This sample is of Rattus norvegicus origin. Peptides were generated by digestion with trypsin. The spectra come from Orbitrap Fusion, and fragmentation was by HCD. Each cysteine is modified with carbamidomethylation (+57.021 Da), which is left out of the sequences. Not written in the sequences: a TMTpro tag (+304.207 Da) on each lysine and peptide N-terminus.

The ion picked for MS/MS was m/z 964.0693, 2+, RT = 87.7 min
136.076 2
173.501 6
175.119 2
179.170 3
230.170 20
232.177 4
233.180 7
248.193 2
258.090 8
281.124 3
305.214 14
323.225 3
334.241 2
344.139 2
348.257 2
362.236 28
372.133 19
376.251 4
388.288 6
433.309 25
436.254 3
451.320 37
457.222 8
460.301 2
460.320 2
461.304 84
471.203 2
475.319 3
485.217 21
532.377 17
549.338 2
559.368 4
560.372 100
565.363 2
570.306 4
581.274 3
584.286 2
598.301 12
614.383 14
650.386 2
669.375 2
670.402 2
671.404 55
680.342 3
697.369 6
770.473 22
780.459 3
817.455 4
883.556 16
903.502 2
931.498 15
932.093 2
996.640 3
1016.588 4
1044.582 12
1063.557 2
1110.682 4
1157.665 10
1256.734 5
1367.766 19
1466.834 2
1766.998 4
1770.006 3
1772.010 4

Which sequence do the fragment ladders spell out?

The precursor has m/z 964.0693 and charge 2+, which gives a neutral mass of 1926.124 Da.

Reading the y ions from the C-terminus, with water plus a proton (19.018) as the start:
y1 451.320: +432.302 = K(+304.21)
y2 614.383: +163.063 = Y
y3 671.404: +57.021 = G
y4 770.473: +99.069 = V
y5 883.556: +113.083 = L/I
y6 996.640: +113.084 = L/I
y7 1110.682: +114.042 = N
y9 1367.766: +257.084 = a gap that could be C(+57.02) + P, or E + Q
y10 1466.834: +99.068 = V
Subtract the last y ion from the whole peptide (MH+): 460.30 = a gap that could be R, or G + V, after taking off the terminal +304.21

Reading the b ions from the N-terminus, with a proton (1.007) as the start:
b1 362.236: +361.229 = G with the terminal +304.21
b2 461.304: +99.068 = V
b3 560.372: +99.068 = V
b5 817.455: +257.083 = a gap that could be C(+57.02) + P, or E + Q
b6 931.498: +114.043 = N
b7 1044.582: +113.084 = L/I
b8 1157.665: +113.083 = L/I
b9 1256.734: +99.069 = V
From the end of the b ladder to the whole peptide (MH+, less water): 652.39 = residues left unassigned

Together the steps give GVV(257.083 Da)NLLVGYK, with each open stretch written as its mass. L = Leu or Ile.

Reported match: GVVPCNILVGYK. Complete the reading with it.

257.083: PC(cam), 257.083 by calculation
Total: 1926.126 Da calculated, 1926.124 Da from the precursor.

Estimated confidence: 0.99
Peak labels: {"imm. Y": 136.076, "internal-PC": 258.090, "whole tag": 305.214, "a1": 334.241, "b1": 362.236, "internal-PCN": 372.133, "a2": 433.309, "y1": 451.320, "b2": 461.304, "internal-VPCN": 471.203, "internal-PCNI": 485.217, "a3": 532.377, "b3": 560.372, "internal-PCNIL": 598.301, "y2": 614.383, "y3": 671.404, "internal-PCNILV": 697.369, "y4": 770.473, "b5": 817.455, "y5": 883.556, "a6": 903.502, "b6": 931.498, "y6": 996.640, "a7": 1016.588, "b7": 1044.582, "y7": 1110.682, "b8": 1157.665, "b9": 1256.734, "y9": 1367.766, "y10": 1466.834}